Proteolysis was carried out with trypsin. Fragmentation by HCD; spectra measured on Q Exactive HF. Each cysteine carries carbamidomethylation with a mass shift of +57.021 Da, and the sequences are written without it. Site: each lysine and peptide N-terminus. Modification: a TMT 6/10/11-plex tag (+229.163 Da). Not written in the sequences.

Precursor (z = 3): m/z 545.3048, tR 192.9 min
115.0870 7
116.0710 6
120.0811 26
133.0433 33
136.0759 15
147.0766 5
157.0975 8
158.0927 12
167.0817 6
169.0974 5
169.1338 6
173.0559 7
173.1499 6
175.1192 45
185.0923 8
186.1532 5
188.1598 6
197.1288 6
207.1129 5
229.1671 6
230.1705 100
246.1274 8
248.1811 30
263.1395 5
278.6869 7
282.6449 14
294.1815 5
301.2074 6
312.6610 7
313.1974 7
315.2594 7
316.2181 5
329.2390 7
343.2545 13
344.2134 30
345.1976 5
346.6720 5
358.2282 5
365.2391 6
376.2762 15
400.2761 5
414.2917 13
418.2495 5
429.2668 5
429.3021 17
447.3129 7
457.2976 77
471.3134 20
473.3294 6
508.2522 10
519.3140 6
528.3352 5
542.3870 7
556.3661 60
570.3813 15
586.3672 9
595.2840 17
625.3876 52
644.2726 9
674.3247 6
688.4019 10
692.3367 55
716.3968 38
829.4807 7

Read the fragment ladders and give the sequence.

Precursor m/z 545.3048, charge 3+, neutral mass 1632.893 Da.

Reading the y ions from the C-terminus, with water plus a proton (19.018) as the start:
y1 175.1192: +156.1014 = R
y(n) 508.2522: +333.1330 = a gap that may be F + W, or M(+15.99) + W (this step gives no order)
y(n) 595.2840: +87.0318 = S
y(n) 692.3367: +97.0527 = P
Going from the last y ion to the whole peptide (MH+): 941.56 = unidentified residues

The b ions, taken from the N-terminus, build up from a proton (1.007):
b1 344.2134: +343.2061 = N with the terminal +229.16
b2 457.2976: +113.0842 = L/I
b3 556.3661: +99.0685 = V
b4 716.3968: +160.0307 = C(+57.02)
b5 829.4807: +113.0839 = L/I

Given the precursor mass, the b ion at 829.4807 and the y ion at 692.3367 break bonds that are 113.09 apart: L/I

Together the steps give NLVCLLPS{333.1330}R, with each open stretch written as its mass. L is written for L/I.

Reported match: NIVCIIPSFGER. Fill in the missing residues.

333.1330 = FGE (calculated 333.132)
The peptide's calculated mass is 1632.886 Da.

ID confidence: very high, 99%
Identified fragments:
* 230.1705 = cleaved tag
* 457.2976 = b2
* 556.3661 = b3
* 692.3367 = y6
* 175.1192 = y1
* 716.3968 = b4
* 133.0433 = immonium C(cam)
* 344.2134 = b1
* 120.0811 = immonium F
* 595.2840 = y5
* 429.3021 = a2
* 158.0927 = y1-NH3
* 508.2522 = y4
* 688.4019 = a4
* 185.0923 = int. PS
* 157.0975 = int. PS-CO
* 829.4807 = b5
* 674.3247 = y6-H2O
* 167.0817 = int. PS-H2O
* 316.2181 = a1
* 346.6720 = y6 2+